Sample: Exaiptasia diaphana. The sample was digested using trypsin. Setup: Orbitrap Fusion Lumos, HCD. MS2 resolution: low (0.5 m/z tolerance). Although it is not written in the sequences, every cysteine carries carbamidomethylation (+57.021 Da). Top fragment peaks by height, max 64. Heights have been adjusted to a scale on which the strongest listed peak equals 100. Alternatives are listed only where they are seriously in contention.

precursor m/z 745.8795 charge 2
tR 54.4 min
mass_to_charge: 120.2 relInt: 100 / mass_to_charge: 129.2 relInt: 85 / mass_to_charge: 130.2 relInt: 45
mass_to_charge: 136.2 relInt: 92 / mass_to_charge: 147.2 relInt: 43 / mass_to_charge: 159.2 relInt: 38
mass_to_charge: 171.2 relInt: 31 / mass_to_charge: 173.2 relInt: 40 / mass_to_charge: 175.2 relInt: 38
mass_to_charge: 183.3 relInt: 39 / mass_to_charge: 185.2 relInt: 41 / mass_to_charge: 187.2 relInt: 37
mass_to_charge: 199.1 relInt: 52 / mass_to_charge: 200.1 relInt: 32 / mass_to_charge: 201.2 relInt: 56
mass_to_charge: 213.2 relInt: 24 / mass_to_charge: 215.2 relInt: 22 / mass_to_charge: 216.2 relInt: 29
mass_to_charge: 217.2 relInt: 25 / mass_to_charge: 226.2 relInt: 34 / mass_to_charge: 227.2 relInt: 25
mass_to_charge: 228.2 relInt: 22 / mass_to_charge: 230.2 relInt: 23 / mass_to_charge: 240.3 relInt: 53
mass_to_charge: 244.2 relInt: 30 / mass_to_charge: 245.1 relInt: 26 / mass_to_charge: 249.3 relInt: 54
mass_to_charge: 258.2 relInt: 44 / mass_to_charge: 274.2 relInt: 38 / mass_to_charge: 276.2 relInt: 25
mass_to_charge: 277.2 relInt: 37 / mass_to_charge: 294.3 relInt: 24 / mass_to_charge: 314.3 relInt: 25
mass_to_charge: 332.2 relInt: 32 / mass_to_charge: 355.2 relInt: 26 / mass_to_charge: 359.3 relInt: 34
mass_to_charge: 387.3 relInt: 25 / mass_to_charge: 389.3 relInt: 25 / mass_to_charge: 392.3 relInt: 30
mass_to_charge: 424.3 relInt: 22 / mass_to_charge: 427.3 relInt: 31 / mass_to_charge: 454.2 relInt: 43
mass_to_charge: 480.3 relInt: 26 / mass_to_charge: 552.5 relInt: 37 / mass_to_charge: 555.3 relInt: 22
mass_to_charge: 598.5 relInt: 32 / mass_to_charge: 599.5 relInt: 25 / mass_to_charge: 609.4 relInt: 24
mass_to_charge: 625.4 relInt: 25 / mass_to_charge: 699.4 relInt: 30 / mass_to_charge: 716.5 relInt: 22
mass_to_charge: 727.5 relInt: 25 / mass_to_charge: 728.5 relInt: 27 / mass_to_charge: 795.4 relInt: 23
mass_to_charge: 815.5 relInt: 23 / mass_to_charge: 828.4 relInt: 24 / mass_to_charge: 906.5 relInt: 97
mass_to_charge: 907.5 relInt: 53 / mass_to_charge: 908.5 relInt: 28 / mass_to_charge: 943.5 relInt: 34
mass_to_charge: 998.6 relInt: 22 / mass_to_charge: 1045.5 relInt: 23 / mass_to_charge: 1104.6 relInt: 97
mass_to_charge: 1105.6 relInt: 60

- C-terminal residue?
  Lysine (K)

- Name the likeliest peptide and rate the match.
  ISGEPTPTVEWFK [0.99]

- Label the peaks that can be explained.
  120.2 F immonium
129.2 y1-H2O
147.2 y1
159.2 W immonium
173.2 a2
201.2 b2
230.2 a3
258.2 b3
276.2 y2-H2O
294.3 y2
387.3 b4
480.3 y3
609.4 y4
906.5 y7
907.5 y7 M+1
1104.6 y9
1105.6 y9 M+1

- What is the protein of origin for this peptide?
  non-specific serine/threonine protein kinase (A0A913YCT5), residues 13339 to 13351.

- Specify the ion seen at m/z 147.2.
  What appears at m/z 147.2 is y1, namely the last residue (K), charge 1+.

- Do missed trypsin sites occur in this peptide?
  None were missed.

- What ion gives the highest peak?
  Ion: F immonium. m/z: 120.2. Corresponds to the immonium ion of phenylalanine.